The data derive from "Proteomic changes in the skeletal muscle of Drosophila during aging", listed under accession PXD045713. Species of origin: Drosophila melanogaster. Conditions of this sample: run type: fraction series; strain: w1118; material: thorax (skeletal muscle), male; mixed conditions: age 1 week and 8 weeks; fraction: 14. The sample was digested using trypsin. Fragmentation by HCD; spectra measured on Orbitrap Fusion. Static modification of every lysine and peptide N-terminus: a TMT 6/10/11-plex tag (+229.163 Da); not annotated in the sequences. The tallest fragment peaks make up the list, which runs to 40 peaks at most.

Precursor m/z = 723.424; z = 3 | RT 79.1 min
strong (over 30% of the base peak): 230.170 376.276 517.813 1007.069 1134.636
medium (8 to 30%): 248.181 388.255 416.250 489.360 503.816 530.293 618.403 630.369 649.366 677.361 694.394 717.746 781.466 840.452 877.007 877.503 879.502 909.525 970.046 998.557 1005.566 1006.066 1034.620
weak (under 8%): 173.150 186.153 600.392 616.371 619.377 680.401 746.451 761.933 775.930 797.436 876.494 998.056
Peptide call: WNFKPQQYEIK [0.99]
Modified residues: only the fixed ones | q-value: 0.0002 | Species: Drosophila melanogaster
Fragment ions:
230.170  cleaved tag
1134.636  y7
376.276  y1
517.813  b4++
489.360  y2
781.466  y4
694.394  b7++
840.452  b9++
618.403  y3
530.293  b2
416.250  b1
877.503  y10++ 13C
677.361  b3
717.746  p-NH3+++
877.007  y10++
630.369  b6++
909.525  y5
649.366  a3
1034.620  b4
388.255  a1
775.930  b8++
746.451  y8++
600.392  y3-H2O
619.377  internal NFK